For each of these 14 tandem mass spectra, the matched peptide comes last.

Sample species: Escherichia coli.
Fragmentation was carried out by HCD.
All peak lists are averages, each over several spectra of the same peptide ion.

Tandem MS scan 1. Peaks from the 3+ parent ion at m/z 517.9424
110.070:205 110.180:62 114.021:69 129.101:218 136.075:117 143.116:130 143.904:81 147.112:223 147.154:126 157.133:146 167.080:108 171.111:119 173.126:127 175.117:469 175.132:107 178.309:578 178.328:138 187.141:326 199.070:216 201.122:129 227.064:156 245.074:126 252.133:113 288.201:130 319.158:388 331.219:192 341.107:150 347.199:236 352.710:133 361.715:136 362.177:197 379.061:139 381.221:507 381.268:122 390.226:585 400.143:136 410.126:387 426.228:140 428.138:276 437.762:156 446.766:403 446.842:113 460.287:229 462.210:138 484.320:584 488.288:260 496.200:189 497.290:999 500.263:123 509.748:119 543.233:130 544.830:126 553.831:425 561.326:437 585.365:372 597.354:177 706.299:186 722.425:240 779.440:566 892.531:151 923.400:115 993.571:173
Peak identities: H immonium = 110.070 | internal IG-CO = 143.116 | internal IG = 171.111 | internal SL-CO = 173.126 | y1+ = 175.117 | internal SL = 201.122 | b2-H2O+ = 227.064 | b2+ = 245.074 | b3-H2O+ = 341.107 | y6-H2O++ = 352.710 | y6++ = 361.715 | y7-H2O++ = 381.221 | y7++ = 390.226 | b4-H2O+ = 428.138 | y8-H2O++ = 437.762 | y8++ = 446.766 | y4+ = 484.320 | y9-H2O++ = 488.288 | y9++ = 497.290 | y10-H2O++ = 544.830 | y10++ = 553.831 | y5+ = 585.365 | y11++ = 597.354 | y6+ = 722.425 | y7+ = 779.440 | y8+ = 892.531 | y9+ = 993.571
Proposed peptide: EDNSLTIGHTPLVR (confident, 99%)
Backbone bonds with an ion: 10 of 13 | Protein match: Cysteine synthase A (cysK, P0ABK5) | Residues: 6-19 | Organism: Escherichia coli

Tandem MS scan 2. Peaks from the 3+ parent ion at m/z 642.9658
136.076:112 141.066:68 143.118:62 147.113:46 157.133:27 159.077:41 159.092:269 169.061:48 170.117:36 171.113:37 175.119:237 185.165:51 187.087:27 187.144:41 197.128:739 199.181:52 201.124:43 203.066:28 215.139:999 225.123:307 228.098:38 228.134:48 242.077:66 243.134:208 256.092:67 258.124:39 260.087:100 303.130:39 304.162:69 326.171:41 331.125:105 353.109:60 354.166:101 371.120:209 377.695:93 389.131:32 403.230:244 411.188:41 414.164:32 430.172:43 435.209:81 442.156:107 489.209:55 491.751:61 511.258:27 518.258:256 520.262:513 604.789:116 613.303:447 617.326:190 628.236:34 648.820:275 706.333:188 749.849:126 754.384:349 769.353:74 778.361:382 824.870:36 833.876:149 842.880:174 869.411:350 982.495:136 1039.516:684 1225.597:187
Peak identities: internal GL-CO = 143.118 | W immonium = 159.092 | internal GL = 171.113 | y1+ = 175.119 | internal SD = 203.066 | a2+ = 215.139 | b2-H2O+ = 225.123 | internal GSD-H2O = 242.077 | b2+ = 243.134 | internal AW = 258.124 | internal GSD = 260.087 | y2+ = 304.162 | internal GSDA = 331.125 | b3-H2O+ = 354.166 | y6++ = 377.695 | internal EGSD = 389.131 | y3+ = 403.230 | b4-H2O+ = 411.188 | internal DAWG = 430.172 | y7++ = 435.209 | y8++ = 491.751 | y9-H2O++ = 511.258 | y4+ = 518.258 | y9++ = 520.262 | y10-NH3++ = 604.789 | y10++ = 613.303 | y5+ = 617.326 | y11++ = 648.820 | y12++ = 706.333 | y13++ = 749.849 | y6+ = 754.384 | y14-H2O++ = 769.353 | y14++ = 778.361 | y15-H2O++ = 833.876 | y15++ = 842.880 | y7+ = 869.411 | y8+ = 982.495 | y9+ = 1039.516 | y10+ = 1225.597
Proposed peptide: ELEGSDAWGLDHVDVER (confident, 99%)
Backbone bonds with an ion: 15 of 16 | Protein match: Putative oxidoreductase YgfK (ygfK, Q46811) | Residues: 404-420 | Organism: Escherichia coli

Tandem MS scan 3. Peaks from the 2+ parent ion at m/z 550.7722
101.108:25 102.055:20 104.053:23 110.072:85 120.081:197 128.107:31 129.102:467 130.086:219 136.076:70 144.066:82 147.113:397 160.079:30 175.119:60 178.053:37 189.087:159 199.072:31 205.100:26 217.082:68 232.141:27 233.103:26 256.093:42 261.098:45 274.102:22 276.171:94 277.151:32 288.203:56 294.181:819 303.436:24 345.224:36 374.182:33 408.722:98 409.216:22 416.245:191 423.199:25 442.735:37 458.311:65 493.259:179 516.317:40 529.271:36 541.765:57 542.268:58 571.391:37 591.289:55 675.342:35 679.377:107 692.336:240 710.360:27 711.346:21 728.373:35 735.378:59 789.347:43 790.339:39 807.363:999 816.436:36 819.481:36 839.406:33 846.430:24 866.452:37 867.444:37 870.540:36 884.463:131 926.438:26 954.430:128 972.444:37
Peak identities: K immonium = 101.108 | F immonium = 120.081 | y1-H2O+ = 129.102 | y1-NH3+ = 130.086 | Y immonium = 136.076 | y1+ = 147.113 | a2+ = 189.087 | b2-H2O+ = 199.072 | b2+ = 217.082 | b3-H2O+ = 256.093 | b3+ = 274.102 | y2-H2O+ = 276.171 | y2-NH3+ = 277.151 | y2+ = 294.181 | y7++ = 442.735 | y8++ = 493.259 | b5+ = 529.271 | prec-H2O++ = 541.765 | prec-H2O++ isotope = 542.268 | b6+ = 692.336 | y5-H2O+ = 710.360 | y5-NH3+ = 711.346 | y5+ = 728.373 | b7-H2O+ = 789.347 | b7-NH3+ = 790.339 | b7+ = 807.363 | y7-H2O+ = 866.452 | y7-NH3+ = 867.444 | y7+ = 884.463 | a8+ = 926.438 | b8+ = 954.430
Proposed peptide: DTGVRYDFK (confident, 99%)
Backbone bonds with an ion: 8 of 8 | Protein match: Tryptophanase (tnaA, P0A853) | Residues: 160-168 | Organism: Escherichia coli

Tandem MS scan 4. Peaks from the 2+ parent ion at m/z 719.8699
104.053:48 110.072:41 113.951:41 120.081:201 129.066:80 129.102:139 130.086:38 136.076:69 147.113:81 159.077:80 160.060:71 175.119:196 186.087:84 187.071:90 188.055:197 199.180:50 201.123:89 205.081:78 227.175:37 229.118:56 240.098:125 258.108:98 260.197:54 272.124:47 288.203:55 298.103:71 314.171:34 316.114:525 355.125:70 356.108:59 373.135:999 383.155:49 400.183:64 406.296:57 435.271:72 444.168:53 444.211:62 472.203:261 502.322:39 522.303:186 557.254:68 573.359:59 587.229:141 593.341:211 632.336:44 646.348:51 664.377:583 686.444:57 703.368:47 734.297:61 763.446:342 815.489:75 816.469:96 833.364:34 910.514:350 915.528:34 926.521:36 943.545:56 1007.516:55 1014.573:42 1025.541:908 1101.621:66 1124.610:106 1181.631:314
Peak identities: F immonium = 120.081 | internal AS = 159.077 | y1+ = 175.119 | internal QG = 186.087 | b2-H2O+ = 240.098 | b2+ = 258.108 | internal GVD = 272.124 | y2+ = 288.203 | b3-NH3+ = 298.103 | internal QGVD = 400.183 | y3+ = 435.271 | y4+ = 522.303 | y5+ = 593.341 | y6+ = 664.377 | y7+ = 763.446 | y8+ = 910.514 | y9+ = 1025.541 | y10+ = 1124.610 | y11+ = 1181.631
Proposed peptide: EQGVDFVAASFIR (confident, 99%)
Backbone bonds with an ion: 11 of 12 | Protein match: Pyruvate kinase I (pykF, P0AD61) | Residues: 183-195 | Organism: Escherichia coli

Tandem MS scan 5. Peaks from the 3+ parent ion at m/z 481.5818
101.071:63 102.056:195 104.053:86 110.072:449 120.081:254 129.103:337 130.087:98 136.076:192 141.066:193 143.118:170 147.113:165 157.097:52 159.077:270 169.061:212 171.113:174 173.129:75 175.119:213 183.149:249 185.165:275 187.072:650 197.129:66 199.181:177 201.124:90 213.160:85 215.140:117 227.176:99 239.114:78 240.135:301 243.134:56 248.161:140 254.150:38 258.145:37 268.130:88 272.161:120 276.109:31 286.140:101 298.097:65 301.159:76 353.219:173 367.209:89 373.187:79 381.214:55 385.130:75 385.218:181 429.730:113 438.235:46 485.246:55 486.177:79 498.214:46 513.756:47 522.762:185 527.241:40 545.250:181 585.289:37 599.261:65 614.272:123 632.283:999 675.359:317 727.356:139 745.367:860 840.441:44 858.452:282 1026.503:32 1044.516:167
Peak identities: a1+ = 102.056 | H immonium = 110.072 | y1-H2O+ = 129.103 | y1-NH3+ = 130.087 | internal IG-CO = 143.118 | y1+ = 147.113 | internal GV = 157.097 | a2+ = 159.077 | b2-H2O+ = 169.061 | internal IG = 171.113 | internal LS-CO = 173.129 | internal VI-CO = 185.165 | b2+ = 187.072 | internal IL-CO = 199.181 | internal LS = 201.124 | internal VI = 213.160 | internal EI-CO = 215.140 | internal IL = 227.176 | internal HT = 239.114 | internal EI = 243.134 | y2+ = 248.161 | a3+ = 258.145 | b3-H2O+ = 268.130 | b3+ = 286.140 | internal C[Carbamidomethyl]H = 298.097 | y3-H2O+ = 367.209 | y6++ = 373.187 | b4-H2O+ = 381.214 | internal SC[Carbamidomethyl]H = 385.130 | y3+ = 385.218 | y7++ = 429.730 | b5-H2O+ = 438.235 | y8-H2O++ = 485.246 | internal SC[Carbamidomethyl]HT = 486.177 | internal LSC[Carbamidomethyl]H = 498.214 | y9-H2O++ = 513.756 | y9++ = 522.762 | y4-H2O+ = 527.241 | y4+ = 545.250 | b6+ = 585.289 | y5-H2O+ = 614.272 | y5+ = 632.283 | y6-H2O+ = 727.356 | y6+ = 745.367 | y7-H2O+ = 840.441 | y7+ = 858.452 | y9-H2O+ = 1026.503 | y9+ = 1044.516
Proposed peptide: EGVIGEILSC[Carbamidomethyl]HTK (confident, 99%)
Backbone bonds with an ion: 10 of 12 | Protein match: 2,7-anhydro-N-acetylneuraminate hydratase (nanY, P39353) | Residues: 135-147 | Organism: Escherichia coli

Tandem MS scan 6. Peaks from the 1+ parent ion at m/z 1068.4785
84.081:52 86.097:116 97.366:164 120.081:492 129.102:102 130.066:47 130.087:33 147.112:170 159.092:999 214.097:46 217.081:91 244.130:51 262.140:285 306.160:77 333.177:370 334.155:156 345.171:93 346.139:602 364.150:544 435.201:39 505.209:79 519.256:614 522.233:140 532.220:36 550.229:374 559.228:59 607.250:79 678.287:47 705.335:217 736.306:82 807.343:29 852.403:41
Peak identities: K-NH3 immonium = 84.081 | F immonium = 120.081 | y1-H2O+ = 129.102 | y1+ = 147.112 | W immonium = 159.092 | b2+ = 217.081 | y2-H2O+ = 244.130 | y2+ = 262.140 | internal FW-CO = 306.160 | y3+ = 333.177 | internal FW = 334.155 | b3+ = 364.150 | internal TFW = 435.201 | y4+ = 519.256 | a4+ = 522.233 | b4-H2O+ = 532.220 | b4+ = 550.229 | internal WWAD = 559.228 | y5+ = 705.335 | b5+ = 736.306 | b6+ = 807.343 | y6+ = 852.403
Proposed peptide: DTFWWADK (confident, 99%)
Backbone bonds with an ion: 6 of 7 | Protein match: Phosphoenolpyruvate carboxykinase (ATP) (pckA, P22259) | Residues: 80-87 | Organism: Escherichia coli

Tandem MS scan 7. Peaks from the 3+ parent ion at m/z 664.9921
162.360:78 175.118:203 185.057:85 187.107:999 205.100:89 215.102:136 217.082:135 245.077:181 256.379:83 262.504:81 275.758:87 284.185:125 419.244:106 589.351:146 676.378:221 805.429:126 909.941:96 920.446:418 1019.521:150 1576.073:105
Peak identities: y1+ = 175.118 | a2+ = 187.107 | b2+ = 215.102 | internal ES = 217.082 | internal DE = 245.077 | y3+ = 419.244 | y5+ = 589.351 | y6+ = 676.378 | y7+ = 805.429 | y8+ = 920.446 | y9+ = 1019.521
Proposed peptide: DVDELGLTMVDESGLMLR (probable, 90%)
Backbone bonds with an ion: 8 of 17 | Protein match: HTH-type transcriptional repressor FabR (fabR, P0ACU5) | Residues: 73-90 | Organism: Escherichia coli

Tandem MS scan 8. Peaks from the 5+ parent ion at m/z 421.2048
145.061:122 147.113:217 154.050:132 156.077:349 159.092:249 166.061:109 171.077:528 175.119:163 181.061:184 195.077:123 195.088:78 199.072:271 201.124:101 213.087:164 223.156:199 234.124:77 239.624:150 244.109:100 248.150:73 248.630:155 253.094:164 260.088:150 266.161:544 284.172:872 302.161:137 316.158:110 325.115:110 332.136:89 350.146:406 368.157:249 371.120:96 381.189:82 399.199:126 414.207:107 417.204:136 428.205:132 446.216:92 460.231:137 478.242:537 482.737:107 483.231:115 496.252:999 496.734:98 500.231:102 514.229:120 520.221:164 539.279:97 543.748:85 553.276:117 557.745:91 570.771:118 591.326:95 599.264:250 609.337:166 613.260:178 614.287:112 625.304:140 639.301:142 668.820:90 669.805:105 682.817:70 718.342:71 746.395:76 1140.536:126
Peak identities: y1+ = 147.113 | W immonium = 159.092 | b2-H2O+ = 199.072 | y4-H2O++ = 239.624 | y4++ = 248.630 | internal SGD = 260.088 | y2-H2O+ = 266.161 | y2+ = 284.172 | internal PDH = 350.146 | b4-H2O+ = 371.120 | y3-H2O+ = 381.189 | y3+ = 399.199 | y4-H2O+ = 478.242 | y4+ = 496.252 | b10-H2O++ = 520.221 | y5-H2O+ = 591.326 | y5+ = 609.337 | b11-H2O++ = 613.260 | b12-H2O++ = 669.805 | y6+ = 746.395
Proposed peptide: ESGDIHSHHGWLHLPDHK (probable, 90%)
Backbone bonds with an ion: 6 of 17 | Protein match: Selenocysteine-specific elongation factor (selB, P14081) | Residues: 467-484 | Organism: Escherichia coli

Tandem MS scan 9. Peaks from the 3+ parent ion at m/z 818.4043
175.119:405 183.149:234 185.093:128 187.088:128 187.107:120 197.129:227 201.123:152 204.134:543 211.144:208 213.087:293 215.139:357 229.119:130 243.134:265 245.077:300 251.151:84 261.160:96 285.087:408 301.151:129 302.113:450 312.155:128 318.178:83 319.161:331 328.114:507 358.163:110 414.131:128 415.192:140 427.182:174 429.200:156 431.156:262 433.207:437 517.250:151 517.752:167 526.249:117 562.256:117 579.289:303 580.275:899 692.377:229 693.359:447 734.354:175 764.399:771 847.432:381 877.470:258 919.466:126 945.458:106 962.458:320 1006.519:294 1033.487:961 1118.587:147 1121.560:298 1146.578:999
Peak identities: a2+ = 185.093 | y2-NH3+ = 187.107 | internal ID-CO = 201.123 | y2+ = 204.134 | b2+ = 213.087 | internal EL-CO = 215.139 | internal ID = 229.119 | internal EL = 243.134 | internal DE = 245.077 | internal HI = 251.151 | internal IF = 261.160 | y3-H2O+ = 301.151 | internal WD = 302.113 | internal PDV = 312.155 | y3+ = 319.161 | b3+ = 328.114 | internal DEL = 358.163 | y4-H2O+ = 415.192 | b4+ = 427.182 | internal DELA = 429.200 | internal WDE = 431.156 | y4+ = 433.207 | b10++ = 517.250 | b10++ isotope = 517.752 | b5+ = 526.249 | y5+ = 580.275 | y6+ = 693.359 | b7+ = 734.354 | y7+ = 764.399 | b8+ = 847.432 | y8+ = 877.470 | b9+ = 962.458 | y9+ = 1006.519 | b10+ = 1033.487 | a11+ = 1118.587 | y10+ = 1121.560 | b11+ = 1146.578
Proposed peptide: DPDVVAHIDAIWDELAIFNN[Deamidated]GK (probable, 85%); or DPDVVAHIDAIWDELAIFN[Deamidated]NGK (unlikely, 10%)
Same sequence; the site is what is uncertain.
Backbone bonds with an ion: 18 of 21 | Protein match: 3-octaprenyl-4-hydroxybenzoate carboxy-lyase (ubiD, P0AAB4) | Residues: 474-495 | Organism: Escherichia coli

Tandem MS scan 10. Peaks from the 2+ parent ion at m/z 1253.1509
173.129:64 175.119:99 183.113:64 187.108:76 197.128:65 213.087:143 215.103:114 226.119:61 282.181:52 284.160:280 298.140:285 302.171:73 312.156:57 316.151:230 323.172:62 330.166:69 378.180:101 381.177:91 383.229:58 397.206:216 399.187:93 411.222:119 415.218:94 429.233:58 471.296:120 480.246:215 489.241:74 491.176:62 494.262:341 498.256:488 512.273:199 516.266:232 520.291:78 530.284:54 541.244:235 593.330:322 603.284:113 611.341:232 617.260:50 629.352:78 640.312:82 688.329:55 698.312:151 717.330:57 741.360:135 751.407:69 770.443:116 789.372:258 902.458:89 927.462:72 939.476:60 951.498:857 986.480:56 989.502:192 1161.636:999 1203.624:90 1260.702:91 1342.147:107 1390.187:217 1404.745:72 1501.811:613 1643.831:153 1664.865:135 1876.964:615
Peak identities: a2+ = 187.108 | internal VP = 197.128 | internal PD = 213.087 | b2+ = 215.103 | internal SVP = 284.160 | b3-H2O+ = 298.140 | internal TVT = 302.171 | b3+ = 316.151 | y3+ = 378.180 | b4-H2O+ = 397.206 | b4+ = 415.218 | internal LPDY = 489.241 | b5-H2O+ = 498.256 | b5+ = 516.266 | y4+ = 541.244 | b6-H2O+ = 611.341 | internal PDYPGS = 617.260 | b6+ = 629.352 | y5+ = 640.312 | y6+ = 741.360 | y14++ = 751.407 | y8+ = 951.498 | b9-H2O+ = 986.480 | y10+ = 1161.636 | y11+ = 1260.702 | y13+ = 1404.745 | y14+ = 1501.811 | y15+ = 1664.865 | y17+ = 1876.964
Proposed peptide: DVTVTLPDYPGSVPIPLTVYC[Carbamidomethyl]AK (confident, 99%)
Backbone bonds with an ion: 15 of 22 | Protein match: Type 1 fimbrin D-mannose specific adhesin (fimH, P08191) | Residues: 188-210 | Organism: Escherichia coli

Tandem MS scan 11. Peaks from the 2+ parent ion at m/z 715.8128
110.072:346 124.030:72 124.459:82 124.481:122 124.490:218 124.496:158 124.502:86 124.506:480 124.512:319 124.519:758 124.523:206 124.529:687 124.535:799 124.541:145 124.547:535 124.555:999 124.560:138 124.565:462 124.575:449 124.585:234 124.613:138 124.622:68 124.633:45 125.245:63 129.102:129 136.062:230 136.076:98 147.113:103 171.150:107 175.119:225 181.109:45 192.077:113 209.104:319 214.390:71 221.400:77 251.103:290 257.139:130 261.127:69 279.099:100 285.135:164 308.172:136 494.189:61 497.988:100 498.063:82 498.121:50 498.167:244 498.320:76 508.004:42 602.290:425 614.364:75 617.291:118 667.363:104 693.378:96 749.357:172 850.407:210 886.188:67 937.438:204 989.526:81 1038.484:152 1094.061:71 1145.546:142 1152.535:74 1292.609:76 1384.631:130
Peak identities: Y immonium = 136.076 | y1+ = 175.119 | a2+ = 251.103 | b2+ = 279.099 | b4+ = 494.189 | y5+ = 602.290 | y6+ = 749.357 | y7+ = 850.407 | y8+ = 937.438 | y9+ = 1038.484 | y10+ = 1152.535
Proposed peptide: DYNTSTFPQSDR (confident, 99%)
Backbone bonds with an ion: 7 of 11 | Protein match: Uncharacterized protein YddB (yddB, P31827) | Residues: 300-311 | Organism: Escherichia coli

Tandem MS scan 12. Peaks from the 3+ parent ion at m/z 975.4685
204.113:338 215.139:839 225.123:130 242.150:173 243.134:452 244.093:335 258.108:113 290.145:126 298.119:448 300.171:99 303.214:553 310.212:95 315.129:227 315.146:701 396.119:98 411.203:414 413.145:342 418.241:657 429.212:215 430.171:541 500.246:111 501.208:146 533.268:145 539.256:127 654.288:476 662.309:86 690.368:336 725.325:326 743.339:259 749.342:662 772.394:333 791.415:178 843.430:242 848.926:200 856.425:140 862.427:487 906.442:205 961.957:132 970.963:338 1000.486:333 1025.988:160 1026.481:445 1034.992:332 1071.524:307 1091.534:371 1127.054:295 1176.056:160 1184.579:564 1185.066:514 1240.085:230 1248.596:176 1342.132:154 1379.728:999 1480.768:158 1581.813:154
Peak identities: a2+ = 215.139 | b2-H2O+ = 225.123 | internal LQ = 242.150 | b2+ = 243.134 | internal QD = 244.093 | internal QE = 258.108 | internal LW = 300.171 | y2+ = 303.214 | internal PVL = 310.212 | internal QDA = 315.129 | internal WQ = 315.146 | b3-H2O+ = 411.203 | y3+ = 418.241 | b3+ = 429.212 | internal WQD = 430.171 | y8++ = 500.246 | internal WQDA = 501.208 | y4+ = 533.268 | b4-H2O+ = 539.256 | b5-H2O+ = 654.288 | y5+ = 662.309 | y12++ = 690.368 | b6-H2O+ = 725.325 | b6+ = 743.339 | y6+ = 749.342 | y14++ = 791.415 | y15++ = 848.926 | b7+ = 856.425 | y7+ = 862.427 | y16++ = 906.442 | y17-H2O++ = 961.957 | y17++ = 970.963 | y18-H2O++ = 1025.988 | y18-NH3++ = 1026.481 | y18++ = 1034.992 | y19++ = 1091.534 | y20++ = 1127.054 | y21-NH3++ = 1176.056 | y22-NH3++ = 1240.085 | y22++ = 1248.596 | y12+ = 1379.728 | y13+ = 1480.768 | y14+ = 1581.813
Proposed peptide: ELWQDALQEDDTTPVLAHLSEDDRK (confident, 99%)
Backbone bonds with an ion: 18 of 24 | Protein match: Bifunctional glutamine synthetase adenylyltransferase/adenylyl-removing enzyme (glnE, P30870) | Residues: 454-478 | Organism: Escherichia coli

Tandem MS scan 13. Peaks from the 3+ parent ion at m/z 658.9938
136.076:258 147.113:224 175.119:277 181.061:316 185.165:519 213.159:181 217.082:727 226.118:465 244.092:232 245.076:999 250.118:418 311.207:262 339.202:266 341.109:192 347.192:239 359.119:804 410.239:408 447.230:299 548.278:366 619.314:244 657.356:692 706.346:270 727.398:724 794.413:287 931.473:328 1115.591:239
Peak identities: Y immonium = 136.076 | y1+ = 147.113 | internal PGA = 226.118 | b2+ = 244.092 | internal PGAI = 339.202 | b3-H2O+ = 341.109 | y3+ = 347.192 | b3+ = 359.119 | internal PGAIA = 410.239 | y6+ = 657.356 | y14++ = 727.398 | y7+ = 794.413 | y8+ = 931.473 | y10+ = 1115.591
Proposed peptide: DQN[Deamidated]YPGAIAIHHPNVAEK (confident, 98%)
Backbone bonds with an ion: 9 of 17

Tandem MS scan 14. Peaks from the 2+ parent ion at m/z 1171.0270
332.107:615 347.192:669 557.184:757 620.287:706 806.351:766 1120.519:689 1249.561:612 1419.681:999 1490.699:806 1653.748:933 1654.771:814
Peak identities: internal SED = 332.107 | y3+ = 347.192 | b5-H2O+ = 557.184 | y6+ = 620.287 | y8+ = 806.351 | y10+ = 1120.519 | y11+ = 1249.561 | y13+ = 1419.681 | y14+ = 1490.699 | y15+ = 1653.748 | y15+ isotope = 1654.771
Proposed peptide: ENSEDIYAGIEWKADSADAEK (probable, 90%)
Backbone bonds with an ion: 8 of 20 | Protein match: Isocitrate dehydrogenase [NADP] (icd, P08200) | Residues: 154-174 | Organism: Escherichia coli